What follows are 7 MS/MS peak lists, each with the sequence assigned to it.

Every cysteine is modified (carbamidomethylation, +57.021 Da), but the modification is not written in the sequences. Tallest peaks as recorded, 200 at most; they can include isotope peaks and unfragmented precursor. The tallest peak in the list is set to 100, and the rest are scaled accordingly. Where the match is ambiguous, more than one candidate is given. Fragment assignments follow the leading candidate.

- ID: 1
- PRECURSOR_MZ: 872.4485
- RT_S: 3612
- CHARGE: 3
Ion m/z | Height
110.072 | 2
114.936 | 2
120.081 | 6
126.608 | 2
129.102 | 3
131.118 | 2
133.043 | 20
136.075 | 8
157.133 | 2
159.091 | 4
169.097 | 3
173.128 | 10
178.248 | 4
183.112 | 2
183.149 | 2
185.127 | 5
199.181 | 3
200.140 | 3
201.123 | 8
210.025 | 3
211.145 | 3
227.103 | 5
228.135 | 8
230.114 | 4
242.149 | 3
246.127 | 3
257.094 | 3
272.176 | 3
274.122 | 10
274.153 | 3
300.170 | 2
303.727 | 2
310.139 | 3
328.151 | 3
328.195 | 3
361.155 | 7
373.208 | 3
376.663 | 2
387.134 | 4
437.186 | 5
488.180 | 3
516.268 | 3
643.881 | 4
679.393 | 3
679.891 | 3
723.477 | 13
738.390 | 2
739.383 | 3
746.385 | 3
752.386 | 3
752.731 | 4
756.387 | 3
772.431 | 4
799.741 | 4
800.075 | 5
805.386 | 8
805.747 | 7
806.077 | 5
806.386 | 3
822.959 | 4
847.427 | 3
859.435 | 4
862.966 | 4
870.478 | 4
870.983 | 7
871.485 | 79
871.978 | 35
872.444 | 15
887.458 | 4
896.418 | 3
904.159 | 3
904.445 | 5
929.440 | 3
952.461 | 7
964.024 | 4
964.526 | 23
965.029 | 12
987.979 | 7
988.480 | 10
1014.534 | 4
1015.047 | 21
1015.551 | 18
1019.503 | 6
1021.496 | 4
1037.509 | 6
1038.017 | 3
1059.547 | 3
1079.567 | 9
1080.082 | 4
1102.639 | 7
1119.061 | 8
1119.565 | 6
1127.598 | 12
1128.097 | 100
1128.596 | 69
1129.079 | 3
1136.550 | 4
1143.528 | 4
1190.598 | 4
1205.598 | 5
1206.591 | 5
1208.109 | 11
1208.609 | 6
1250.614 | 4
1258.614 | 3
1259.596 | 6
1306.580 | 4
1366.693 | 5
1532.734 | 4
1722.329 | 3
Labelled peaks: 185.127 = y1+, 723.477 = y7+, 643.881 = y12++, 679.393 = y13++, 772.431 = y14++, 822.959 = y15++, 964.526 = y17++, 1015.047 = y18++, 1079.567 = y19++, 1128.097 = y20++, 1208.109 = y21++, 805.747 = y21+++, 201.123 = b2+, 361.155 = b3+, 862.966 = y16-NH3++, 183.112 = b2-H2O+, 173.128 = a2+, 872.444 = parent+++, 227.103 = int PE, 228.135 = int GVA, 246.127 = int LC-CO, 274.122 = int LC, 310.139 = int PET-H2O, 328.151 = int PET, 387.134 = int CPE, 488.180 = int CPET, 133.043 = imm(C(cam)), 159.091 = imm(W), 679.891 = y13++ iso1, 806.077 = y21+++ iso1, 965.029 = y17++ iso1, 1015.551 = y18++ iso1, 1128.596 = y20++ iso1, 1208.609 = y21++ iso1
ID: SLCPETWPTWAGR[Label:13C(6)15N(4)]PQDGVAVLVR[Label:13C(6)15N(4)]
Estimated confidence: 99%
PTMs: a heavy SILAC label on R13 and a heavy SILAC label on R23
Elemental formula: C104[13C]12H179N25[15N]8O33S
Taxon: Homo sapiens
Order not fixed by the main ion series: S1-L2, W7-P8, G12-D16, G17-V22

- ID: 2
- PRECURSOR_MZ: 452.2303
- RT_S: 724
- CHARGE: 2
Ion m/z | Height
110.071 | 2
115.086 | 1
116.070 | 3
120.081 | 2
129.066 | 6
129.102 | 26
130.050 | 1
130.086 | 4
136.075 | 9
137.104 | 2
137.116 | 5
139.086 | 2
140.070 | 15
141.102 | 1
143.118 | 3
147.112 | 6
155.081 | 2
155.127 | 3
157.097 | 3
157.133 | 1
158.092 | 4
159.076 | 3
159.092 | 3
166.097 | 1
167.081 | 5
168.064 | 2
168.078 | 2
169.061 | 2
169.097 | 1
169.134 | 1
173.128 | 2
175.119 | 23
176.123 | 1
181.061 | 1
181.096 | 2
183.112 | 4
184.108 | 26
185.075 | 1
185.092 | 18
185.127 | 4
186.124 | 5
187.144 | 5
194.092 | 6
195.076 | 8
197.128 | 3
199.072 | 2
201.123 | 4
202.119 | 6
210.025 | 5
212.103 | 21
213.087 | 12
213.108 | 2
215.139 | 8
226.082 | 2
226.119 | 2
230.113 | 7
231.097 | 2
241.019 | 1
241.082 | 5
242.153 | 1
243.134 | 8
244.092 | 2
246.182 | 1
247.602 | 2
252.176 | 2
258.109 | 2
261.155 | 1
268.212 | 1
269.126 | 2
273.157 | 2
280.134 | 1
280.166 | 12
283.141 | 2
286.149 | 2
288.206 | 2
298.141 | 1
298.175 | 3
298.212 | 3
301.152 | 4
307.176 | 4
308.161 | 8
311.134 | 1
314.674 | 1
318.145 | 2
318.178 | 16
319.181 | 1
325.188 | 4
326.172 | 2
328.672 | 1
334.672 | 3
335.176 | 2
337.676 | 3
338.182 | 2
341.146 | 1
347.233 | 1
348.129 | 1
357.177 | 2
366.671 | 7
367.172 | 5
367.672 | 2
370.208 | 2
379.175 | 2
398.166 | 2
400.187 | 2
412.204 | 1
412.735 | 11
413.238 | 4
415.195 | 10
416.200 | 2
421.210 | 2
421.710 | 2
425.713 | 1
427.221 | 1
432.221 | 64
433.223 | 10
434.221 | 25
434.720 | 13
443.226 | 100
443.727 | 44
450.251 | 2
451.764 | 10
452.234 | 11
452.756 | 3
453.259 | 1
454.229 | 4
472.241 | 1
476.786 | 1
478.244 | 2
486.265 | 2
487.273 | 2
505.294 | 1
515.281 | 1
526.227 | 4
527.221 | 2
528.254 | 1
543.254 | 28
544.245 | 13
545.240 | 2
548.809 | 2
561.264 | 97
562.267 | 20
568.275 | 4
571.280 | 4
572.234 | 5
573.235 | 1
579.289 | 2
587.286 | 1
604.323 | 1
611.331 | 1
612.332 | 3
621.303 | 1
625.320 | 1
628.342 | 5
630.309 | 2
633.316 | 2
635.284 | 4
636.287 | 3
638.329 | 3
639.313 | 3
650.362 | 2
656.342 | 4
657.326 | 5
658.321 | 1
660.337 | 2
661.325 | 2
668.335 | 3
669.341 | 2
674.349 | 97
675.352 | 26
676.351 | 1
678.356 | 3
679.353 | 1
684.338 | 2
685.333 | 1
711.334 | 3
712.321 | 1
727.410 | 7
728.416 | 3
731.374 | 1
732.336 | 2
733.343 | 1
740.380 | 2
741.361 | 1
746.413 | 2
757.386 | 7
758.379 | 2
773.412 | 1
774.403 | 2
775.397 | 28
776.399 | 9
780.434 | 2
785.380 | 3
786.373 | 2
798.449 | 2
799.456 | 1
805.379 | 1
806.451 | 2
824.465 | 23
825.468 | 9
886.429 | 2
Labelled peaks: 175.119 = y1+, 318.178 = y2+, 432.221 = y3+, 561.264 = y4+, 674.349 = y5+, 337.676 = y5++, 775.397 = y6+, 230.113 = b2+, 472.241 = b4+, 158.092 = y1-NH3+, 301.152 = y2-NH3+, 415.195 = y3-NH3+, 543.254 = y4-H2O+, 656.342 = y5-H2O+, 657.326 = y5-NH3+, 328.672 = y5-H2O++, 757.386 = y6-H2O+, 212.103 = b2-H2O+, 213.087 = b2-NH3+, 325.188 = b3-H2O+, 326.172 = b3-NH3+, 454.229 = b4-H2O+, 568.275 = b5-H2O+, 711.334 = b6-H2O+, 712.321 = b6-NH3+, 202.119 = a2+, 443.226 = parent-H2O++, 452.234 = parent++, 187.144 = int TL-CO, 197.128 = int TL-H2O, 215.139 = int TL, 226.082 = int EN-H2O, 243.134 = int LE, 244.092 = int EN, 258.109 = int NE[Methyl], 357.177 = int LEN, 176.123 = y1+ iso1, 213.108 = b2-H2O+ iso1, 319.181 = y2+ iso1, 416.200 = y3-NH3+ iso1, 433.223 = y3+ iso1, 443.727 = parent-H2O++ iso1, 562.267 = y4+ iso1, 675.352 = y5+ iso1, 676.351 = y5+ iso2, 776.399 = y6+ iso1
ID: QTLENE[Methyl]R
Estimated confidence: 90%
PTMs: methylation on E6
Elemental formula: C36H62N12O15
Taxon: Homo sapiens
Order not fixed by the main ion series: none

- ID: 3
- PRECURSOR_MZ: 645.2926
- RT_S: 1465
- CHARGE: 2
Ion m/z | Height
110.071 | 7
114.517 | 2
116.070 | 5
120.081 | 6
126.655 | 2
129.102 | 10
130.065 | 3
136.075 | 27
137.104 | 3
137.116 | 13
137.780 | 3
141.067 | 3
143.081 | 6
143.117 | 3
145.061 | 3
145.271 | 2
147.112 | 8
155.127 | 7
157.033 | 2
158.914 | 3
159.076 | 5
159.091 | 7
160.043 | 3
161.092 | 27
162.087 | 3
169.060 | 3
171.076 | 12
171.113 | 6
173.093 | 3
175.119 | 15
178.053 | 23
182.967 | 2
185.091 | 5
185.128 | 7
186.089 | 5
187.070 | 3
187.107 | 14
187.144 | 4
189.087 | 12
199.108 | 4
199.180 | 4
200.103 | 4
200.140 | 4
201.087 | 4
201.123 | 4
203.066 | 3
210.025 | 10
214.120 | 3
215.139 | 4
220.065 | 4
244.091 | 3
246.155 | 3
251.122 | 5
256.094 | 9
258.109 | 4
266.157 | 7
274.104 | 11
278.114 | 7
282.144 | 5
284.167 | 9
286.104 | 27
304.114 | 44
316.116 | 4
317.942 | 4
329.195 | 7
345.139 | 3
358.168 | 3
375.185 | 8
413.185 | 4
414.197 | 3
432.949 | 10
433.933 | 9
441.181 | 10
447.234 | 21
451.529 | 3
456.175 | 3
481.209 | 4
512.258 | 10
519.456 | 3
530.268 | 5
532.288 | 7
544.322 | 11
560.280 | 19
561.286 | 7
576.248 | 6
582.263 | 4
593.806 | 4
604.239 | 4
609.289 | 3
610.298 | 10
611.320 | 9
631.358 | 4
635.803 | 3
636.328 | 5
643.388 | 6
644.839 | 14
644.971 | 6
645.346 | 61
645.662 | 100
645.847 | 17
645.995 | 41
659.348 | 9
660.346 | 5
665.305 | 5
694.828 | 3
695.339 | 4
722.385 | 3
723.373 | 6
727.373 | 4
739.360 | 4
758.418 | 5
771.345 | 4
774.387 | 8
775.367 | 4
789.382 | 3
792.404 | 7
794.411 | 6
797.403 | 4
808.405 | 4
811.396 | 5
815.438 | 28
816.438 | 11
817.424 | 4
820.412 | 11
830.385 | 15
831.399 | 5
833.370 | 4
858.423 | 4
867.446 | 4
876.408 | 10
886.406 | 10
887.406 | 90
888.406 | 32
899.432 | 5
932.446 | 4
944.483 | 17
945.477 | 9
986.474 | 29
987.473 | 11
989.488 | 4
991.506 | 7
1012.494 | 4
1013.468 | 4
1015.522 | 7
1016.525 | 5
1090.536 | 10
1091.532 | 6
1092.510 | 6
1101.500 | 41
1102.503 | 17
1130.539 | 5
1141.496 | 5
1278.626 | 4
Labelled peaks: 155.127 = y1+, 284.167 = y2+, 447.234 = y3+, 610.298 = y4+, 830.385 = y6+, 887.406 = y7+, 986.474 = y8+, 1101.500 = y9+, 189.087 = b2+, 304.114 = b3+, 137.116 = y1-H2O+, 266.157 = y2-H2O+, 171.076 = b2-H2O+, 286.104 = b3-H2O+, 161.092 = a2+, 214.120 = int VGG, 278.114 = int GGY, 441.181 = int GGYY, 456.175 = int YYE, 136.075 = imm(Y), 888.406 = y7+ iso1, 987.473 = y8+ iso1, 1102.503 = y9+ iso1
ID: TSDVGGYYYEK[Label:13C(6)15N(2)]
Estimated confidence: 99%
PTMs: a heavy SILAC label on K11
Elemental formula: C52[13C]6H80N10[15N]2O21
Taxon: Homo sapiens
Order not fixed by the main ion series: T1-S2, G6-Y7

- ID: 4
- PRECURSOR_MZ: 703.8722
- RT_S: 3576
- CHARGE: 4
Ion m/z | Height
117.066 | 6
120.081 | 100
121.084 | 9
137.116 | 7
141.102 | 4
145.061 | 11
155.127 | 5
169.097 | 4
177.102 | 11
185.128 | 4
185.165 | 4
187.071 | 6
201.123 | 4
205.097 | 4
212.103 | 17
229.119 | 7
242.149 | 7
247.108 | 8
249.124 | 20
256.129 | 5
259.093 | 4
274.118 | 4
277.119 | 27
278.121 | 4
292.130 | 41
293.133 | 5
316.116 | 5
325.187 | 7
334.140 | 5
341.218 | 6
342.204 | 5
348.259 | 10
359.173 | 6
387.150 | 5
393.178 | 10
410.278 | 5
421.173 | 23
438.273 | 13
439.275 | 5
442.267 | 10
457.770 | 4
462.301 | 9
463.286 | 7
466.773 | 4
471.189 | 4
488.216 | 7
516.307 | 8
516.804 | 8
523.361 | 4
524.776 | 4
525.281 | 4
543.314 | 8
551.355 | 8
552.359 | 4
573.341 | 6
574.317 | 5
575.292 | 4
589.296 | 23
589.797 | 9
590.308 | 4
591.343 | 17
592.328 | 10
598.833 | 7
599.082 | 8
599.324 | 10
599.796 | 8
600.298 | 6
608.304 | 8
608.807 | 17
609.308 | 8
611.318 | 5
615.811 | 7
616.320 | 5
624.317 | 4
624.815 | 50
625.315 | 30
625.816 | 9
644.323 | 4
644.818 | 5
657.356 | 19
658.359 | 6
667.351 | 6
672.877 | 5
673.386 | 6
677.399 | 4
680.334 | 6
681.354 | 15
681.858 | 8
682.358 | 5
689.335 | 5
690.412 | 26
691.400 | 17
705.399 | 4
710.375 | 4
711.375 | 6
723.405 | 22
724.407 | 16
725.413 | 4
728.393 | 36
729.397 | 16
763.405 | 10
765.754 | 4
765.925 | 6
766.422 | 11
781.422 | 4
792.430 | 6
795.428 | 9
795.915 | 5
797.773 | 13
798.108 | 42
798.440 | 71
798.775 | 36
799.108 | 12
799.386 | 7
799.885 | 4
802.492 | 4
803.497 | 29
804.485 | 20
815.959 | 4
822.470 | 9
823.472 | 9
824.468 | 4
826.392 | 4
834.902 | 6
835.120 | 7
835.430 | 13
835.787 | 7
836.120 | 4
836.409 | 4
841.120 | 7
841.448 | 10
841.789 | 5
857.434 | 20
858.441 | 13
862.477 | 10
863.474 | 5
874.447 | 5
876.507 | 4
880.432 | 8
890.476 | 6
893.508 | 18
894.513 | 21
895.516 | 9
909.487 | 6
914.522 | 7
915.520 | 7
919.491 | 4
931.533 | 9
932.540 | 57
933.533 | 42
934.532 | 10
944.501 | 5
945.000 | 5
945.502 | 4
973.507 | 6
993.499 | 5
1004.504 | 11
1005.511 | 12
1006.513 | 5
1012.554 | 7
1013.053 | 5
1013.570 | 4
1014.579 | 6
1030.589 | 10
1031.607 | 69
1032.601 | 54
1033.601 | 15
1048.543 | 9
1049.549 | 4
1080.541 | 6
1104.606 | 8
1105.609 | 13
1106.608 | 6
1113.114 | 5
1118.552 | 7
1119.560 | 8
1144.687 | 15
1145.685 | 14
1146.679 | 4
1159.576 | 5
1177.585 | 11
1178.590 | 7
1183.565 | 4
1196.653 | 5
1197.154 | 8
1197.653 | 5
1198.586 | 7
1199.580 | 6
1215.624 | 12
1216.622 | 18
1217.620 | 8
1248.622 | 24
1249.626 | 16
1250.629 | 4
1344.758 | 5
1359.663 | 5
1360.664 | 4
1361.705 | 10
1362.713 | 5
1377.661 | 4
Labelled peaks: 155.127 = y1+, 348.259 = y3+, 462.301 = y4+, 591.343 = y5+, 690.412 = y6+, 803.497 = y7+, 932.540 = y8+, 466.773 = y8++, 1031.607 = y9+, 516.307 = y9++, 1144.687 = y10+, 765.925 = y14++, 944.501 = y17++, 1012.554 = y18++, 765.754 = y21+++, 1196.653 = y22++, 798.108 = y22+++, 841.120 = y23+++, 145.061 = b2+, 292.130 = b3+, 421.173 = b4+, 1183.565 = b11+, 799.386 = b15++, 834.902 = b16++, 137.116 = y1-H2O+, 574.317 = y5-NH3+, 673.386 = y6-NH3+, 914.522 = y8-H2O+, 915.520 = y8-NH3+, 457.770 = y8-H2O++, 1014.579 = y9-NH3+, 274.118 = b3-H2O+, 826.392 = b16-NH3++, 117.066 = a2+, 393.178 = a4+, 256.129 = int PAS, 316.116 = int GEE, 334.140 = int GFE, 342.204 = int IVE, 387.150 = int GEEA, 120.081 = imm(F), 121.084 = imm(F) iso1, 293.133 = b3+ iso1, 516.804 = y9++ iso1, 766.422 = y14++ iso1, 798.440 = y22+++ iso1, 798.775 = y22+++ iso2, 799.108 = y22+++ iso3, 799.885 = b15++ iso1, 841.448 = y23+++ iso1, 841.789 = y23+++ iso2, 945.000 = y17++ iso1, 945.502 = y17++ iso2, 1013.053 = y18++ iso1, 1145.685 = y10+ iso1, 1146.679 = y10+ iso2, 1197.154 = y22++ iso1, 1197.653 = y22++ iso2
ID: SGFEPASLK[Label:13C(6)15N(2)]EEVGEEAIVELVENGK[Label:13C(6)15N(2)]K[Label:13C(6)15N(2)]
Estimated confidence: 99%
PTMs: a heavy SILAC label on K9, a heavy SILAC label on K25 and a heavy SILAC label on K26
Elemental formula: C104[13C]18H198N24[15N]6O44
Taxon: Homo sapiens
Order not fixed by the main ion series: S1-G2, A6-L8, G13-E15, G24-K25

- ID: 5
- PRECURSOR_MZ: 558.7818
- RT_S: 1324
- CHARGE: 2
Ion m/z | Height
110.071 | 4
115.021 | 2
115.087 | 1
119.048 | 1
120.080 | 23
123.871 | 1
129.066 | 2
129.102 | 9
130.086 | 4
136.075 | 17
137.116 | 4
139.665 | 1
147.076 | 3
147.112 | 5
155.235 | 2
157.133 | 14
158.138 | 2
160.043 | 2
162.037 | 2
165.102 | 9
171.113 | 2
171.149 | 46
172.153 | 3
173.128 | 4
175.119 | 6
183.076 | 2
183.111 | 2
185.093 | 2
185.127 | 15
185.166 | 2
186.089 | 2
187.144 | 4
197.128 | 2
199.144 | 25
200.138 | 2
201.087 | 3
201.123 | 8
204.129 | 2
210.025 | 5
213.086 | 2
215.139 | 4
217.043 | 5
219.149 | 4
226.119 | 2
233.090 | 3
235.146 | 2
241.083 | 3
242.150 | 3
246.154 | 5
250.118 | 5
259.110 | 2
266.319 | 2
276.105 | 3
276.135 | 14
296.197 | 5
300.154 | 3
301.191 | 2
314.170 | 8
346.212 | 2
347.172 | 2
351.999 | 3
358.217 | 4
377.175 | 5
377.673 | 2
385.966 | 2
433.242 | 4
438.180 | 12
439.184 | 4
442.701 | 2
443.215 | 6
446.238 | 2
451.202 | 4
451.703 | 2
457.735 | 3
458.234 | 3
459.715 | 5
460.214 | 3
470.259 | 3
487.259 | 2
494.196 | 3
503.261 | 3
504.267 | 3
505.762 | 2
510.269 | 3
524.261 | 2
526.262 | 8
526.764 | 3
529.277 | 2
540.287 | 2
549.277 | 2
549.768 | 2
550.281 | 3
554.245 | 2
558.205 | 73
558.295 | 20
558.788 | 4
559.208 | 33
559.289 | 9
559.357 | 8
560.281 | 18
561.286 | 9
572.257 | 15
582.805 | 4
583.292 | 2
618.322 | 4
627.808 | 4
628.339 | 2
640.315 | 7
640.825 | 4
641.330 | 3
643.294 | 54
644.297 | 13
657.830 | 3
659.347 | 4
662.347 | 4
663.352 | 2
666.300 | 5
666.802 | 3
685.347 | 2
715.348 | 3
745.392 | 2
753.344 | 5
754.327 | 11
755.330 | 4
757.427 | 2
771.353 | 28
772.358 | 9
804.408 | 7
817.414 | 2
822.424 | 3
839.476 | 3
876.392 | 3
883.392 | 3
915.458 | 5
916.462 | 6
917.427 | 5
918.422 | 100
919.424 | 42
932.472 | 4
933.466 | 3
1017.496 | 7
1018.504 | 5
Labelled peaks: 185.127 = y1+, 314.170 = y2+, 443.215 = y3+, 572.257 = y4+, 643.294 = y5+, 771.353 = y6+, 918.422 = y7+, 459.715 = y7++, 1017.496 = y8+, 199.144 = b2+, 346.212 = b3+, 554.245 = y4-H2O+, 753.344 = y6-H2O+, 754.327 = y6-NH3+, 377.175 = y6-H2O++, 451.202 = y7-NH3++, 171.149 = a2+, 183.076 = int AE-H2O, 201.087 = int AE, 276.135 = int FQ, 347.172 = int FQA, 446.238 = int VFQA, 120.080 = imm(F), 172.153 = a2+ iso1, 451.703 = y7-NH3++ iso1, 460.214 = y7++ iso1, 644.297 = y5+ iso1, 755.330 = y6-NH3+ iso1, 772.358 = y6+ iso1, 919.424 = y7+ iso1, 1018.504 = y8+ iso1
ID: VVFQAEEER[Label:13C(6)15N(4)]
Estimated confidence: 99%
PTMs: a heavy SILAC label on R9
Elemental formula: C42[13C]6H75N9[15N]4O17
Taxon: Homo sapiens
Order not fixed by the main ion series: none

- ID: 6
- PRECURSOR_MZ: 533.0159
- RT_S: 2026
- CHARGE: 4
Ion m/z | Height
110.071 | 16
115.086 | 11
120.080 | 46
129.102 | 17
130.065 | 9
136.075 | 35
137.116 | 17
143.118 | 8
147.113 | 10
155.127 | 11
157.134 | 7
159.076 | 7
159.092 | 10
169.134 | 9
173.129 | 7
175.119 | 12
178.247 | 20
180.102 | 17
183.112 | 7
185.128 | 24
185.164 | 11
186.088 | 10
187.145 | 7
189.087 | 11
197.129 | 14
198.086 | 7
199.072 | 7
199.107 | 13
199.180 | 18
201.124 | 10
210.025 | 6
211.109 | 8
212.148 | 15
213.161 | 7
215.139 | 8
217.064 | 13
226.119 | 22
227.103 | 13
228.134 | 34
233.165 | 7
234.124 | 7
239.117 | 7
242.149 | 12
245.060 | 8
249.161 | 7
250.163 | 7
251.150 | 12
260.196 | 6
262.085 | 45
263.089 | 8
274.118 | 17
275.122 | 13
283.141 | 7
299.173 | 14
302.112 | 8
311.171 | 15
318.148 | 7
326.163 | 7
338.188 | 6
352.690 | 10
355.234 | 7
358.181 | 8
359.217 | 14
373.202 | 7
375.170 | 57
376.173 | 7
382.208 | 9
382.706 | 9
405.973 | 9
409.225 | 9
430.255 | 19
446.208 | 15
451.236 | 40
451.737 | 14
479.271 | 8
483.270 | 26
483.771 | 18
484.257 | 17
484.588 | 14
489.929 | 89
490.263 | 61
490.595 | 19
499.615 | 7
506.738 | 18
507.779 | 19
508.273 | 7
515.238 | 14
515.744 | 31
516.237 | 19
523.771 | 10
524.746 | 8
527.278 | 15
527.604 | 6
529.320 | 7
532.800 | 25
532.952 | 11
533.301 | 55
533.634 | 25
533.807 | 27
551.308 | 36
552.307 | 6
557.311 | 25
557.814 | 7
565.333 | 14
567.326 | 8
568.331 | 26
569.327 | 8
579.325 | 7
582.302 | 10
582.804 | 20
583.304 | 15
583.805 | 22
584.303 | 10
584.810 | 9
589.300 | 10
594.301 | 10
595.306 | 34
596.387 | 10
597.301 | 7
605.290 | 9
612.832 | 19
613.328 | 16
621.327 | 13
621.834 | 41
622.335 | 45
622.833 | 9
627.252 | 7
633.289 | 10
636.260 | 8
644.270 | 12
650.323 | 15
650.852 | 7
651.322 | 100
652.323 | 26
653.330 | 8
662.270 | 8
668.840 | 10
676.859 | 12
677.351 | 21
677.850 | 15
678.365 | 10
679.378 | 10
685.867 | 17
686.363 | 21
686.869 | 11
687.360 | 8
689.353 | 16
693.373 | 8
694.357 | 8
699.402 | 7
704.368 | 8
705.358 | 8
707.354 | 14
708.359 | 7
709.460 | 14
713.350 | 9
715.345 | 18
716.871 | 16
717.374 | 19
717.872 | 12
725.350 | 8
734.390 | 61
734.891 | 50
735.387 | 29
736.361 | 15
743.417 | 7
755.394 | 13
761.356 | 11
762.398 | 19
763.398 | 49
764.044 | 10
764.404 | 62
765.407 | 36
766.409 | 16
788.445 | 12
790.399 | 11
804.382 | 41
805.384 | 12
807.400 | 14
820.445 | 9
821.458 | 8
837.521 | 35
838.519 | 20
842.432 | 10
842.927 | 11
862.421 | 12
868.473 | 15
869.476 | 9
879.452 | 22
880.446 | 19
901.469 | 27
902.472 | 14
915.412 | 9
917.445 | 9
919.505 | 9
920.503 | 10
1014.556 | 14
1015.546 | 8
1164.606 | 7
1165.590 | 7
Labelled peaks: 185.128 = y1+, 299.173 = y2+, 594.301 = y5+, 651.322 = y6+, 326.163 = y6++, 764.404 = y7+, 382.706 = y7++, 901.469 = y8+, 451.236 = y8++, 1014.556 = y9+, 507.779 = y9++, 557.311 = y10++, 621.834 = y11++, 685.867 = y12++, 734.390 = y13++, 489.929 = y13+++, 842.432 = y15++, 262.085 = b2+, 375.170 = b3+, 446.208 = b4+, 612.832 = y11-H2O++, 676.859 = y12-H2O++, 677.351 = y12-NH3++, 790.399 = y14-NH3++, 198.086 = b2-CH4SO+, 245.060 = b2-NH3+, 311.171 = b3-CH4SO+, 382.208 = b4-CH4SO+, 644.270 = b6-H2O+, 110.071 = imm(H), 263.089 = b2+ iso1, 376.173 = b3+ iso1, 451.737 = y8++ iso1, 490.263 = y13+++ iso1, 490.595 = y13+++ iso2, 557.814 = y10++ iso1, 613.328 = y11-H2O++ iso1, 622.335 = y11++ iso1, 622.833 = y11++ iso2, 652.323 = y6+ iso1, 653.330 = y6+ iso2, 677.850 = y12-NH3++ iso1, 686.363 = y12++ iso1, 686.869 = y12++ iso2, 734.891 = y13++ iso1, 735.387 = y13++ iso2, 765.407 = y7+ iso1, 766.409 = y7+ iso2, 842.927 = y15++ iso1, 902.472 = y8+ iso1
ID: M[Oxidation]NLASEPQEVLHIGSAHNR[Label:13C(6)15N(4)]
Estimated confidence: 99%
PTMs: oxidation on M1 and a heavy SILAC label on R19
Elemental formula: C82[13C]6H143N25[15N]4O30S
Taxon: Homo sapiens
Order not fixed by the main ion series: M1-N2, S5-E6, S15-H17

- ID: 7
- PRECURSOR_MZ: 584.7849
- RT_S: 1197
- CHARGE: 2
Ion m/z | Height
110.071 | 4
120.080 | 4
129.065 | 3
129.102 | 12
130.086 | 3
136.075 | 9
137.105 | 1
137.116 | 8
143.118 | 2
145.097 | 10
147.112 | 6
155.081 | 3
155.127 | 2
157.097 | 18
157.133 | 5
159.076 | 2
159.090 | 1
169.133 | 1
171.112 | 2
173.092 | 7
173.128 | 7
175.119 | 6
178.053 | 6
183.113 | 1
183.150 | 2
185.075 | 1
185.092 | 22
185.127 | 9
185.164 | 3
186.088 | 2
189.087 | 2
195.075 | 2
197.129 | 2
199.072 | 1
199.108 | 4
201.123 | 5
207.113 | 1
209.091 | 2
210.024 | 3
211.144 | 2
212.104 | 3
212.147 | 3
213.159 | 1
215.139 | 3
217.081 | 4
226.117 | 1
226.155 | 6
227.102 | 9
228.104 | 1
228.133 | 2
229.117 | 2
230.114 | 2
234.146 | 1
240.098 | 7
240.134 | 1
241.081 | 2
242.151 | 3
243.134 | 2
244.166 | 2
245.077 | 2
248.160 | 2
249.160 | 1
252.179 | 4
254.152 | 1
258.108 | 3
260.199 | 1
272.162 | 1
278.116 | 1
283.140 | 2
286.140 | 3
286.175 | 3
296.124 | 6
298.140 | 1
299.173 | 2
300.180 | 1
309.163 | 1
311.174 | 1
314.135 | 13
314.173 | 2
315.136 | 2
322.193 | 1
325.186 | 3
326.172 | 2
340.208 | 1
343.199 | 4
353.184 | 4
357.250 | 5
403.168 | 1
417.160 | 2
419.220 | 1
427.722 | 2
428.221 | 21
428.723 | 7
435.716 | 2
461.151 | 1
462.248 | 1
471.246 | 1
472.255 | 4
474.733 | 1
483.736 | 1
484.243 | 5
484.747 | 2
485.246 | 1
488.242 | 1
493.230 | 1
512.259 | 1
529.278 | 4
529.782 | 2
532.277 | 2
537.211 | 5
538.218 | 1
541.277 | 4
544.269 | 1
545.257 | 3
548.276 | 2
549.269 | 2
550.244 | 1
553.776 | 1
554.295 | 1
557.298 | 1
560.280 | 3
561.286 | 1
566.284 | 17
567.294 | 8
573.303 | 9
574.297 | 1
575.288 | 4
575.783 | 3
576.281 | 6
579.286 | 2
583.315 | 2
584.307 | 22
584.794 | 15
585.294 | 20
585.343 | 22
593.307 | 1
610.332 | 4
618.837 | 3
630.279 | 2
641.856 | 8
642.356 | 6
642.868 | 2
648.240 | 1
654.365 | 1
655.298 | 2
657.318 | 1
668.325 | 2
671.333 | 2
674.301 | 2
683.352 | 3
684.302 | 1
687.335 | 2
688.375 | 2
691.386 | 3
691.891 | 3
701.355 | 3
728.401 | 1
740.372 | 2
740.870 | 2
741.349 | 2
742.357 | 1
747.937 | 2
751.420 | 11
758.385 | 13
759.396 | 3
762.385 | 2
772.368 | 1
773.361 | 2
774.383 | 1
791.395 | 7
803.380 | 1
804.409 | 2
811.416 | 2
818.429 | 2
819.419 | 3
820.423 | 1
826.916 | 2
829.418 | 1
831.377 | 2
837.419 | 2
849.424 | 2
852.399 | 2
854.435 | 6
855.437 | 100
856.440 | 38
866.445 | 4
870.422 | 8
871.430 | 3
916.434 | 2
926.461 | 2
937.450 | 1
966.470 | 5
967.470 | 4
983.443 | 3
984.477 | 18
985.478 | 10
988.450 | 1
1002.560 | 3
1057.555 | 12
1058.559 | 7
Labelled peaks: 185.127 = y1+, 286.175 = y2+, 472.255 = y3+, 573.303 = y4+, 701.355 = y5+, 758.385 = y6+, 855.437 = y7+, 428.221 = y7++, 984.477 = y8+, 185.092 = b2+, 314.135 = b3+, 683.352 = y5-H2O+, 740.372 = y6-H2O+, 741.349 = y6-NH3+, 837.419 = y7-H2O+, 419.220 = y7-H2O++, 966.470 = y8-H2O+, 483.736 = y8-H2O++, 296.124 = b3-H2O+, 157.097 = a2+, 286.140 = a3+, 155.081 = int PG, 186.088 = int GQ, 199.108 = int PE-CO, 209.091 = int PE-H2O, 212.104 = int QT-H2O, 227.102 = int PE, 230.114 = int QT, 283.140 = int PGQ, 159.090 = imm(W), 228.104 = int PE iso1, 315.136 = b3+ iso1, 428.723 = y7++ iso1, 742.357 = y6-NH3+ iso1, 856.440 = y7+ iso1, 967.470 = y8-H2O+ iso1, 985.478 = y8+ iso1
ID: SPEPGQTWTR[Label:13C(6)15N(4)]
Estimated confidence: 99%
PTMs: a heavy SILAC label on R10
Elemental formula: C44[13C]6H75N11[15N]4O17
Taxon: Homo sapiens
Order not fixed by the main ion series: S1-P2

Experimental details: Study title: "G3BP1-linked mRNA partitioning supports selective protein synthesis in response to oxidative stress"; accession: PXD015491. The analysed material came from Homo sapiens. Sample details: strain: PC-3; material: cells; extract: streptavidin pull-down of APEX-biotinylated proteins; silac mix: light empty-vector APEX control and heavy APEX-G3BP1. The protein sample was treated with trypsin for digestion. Setup: Orbitrap Fusion Lumos, HCD.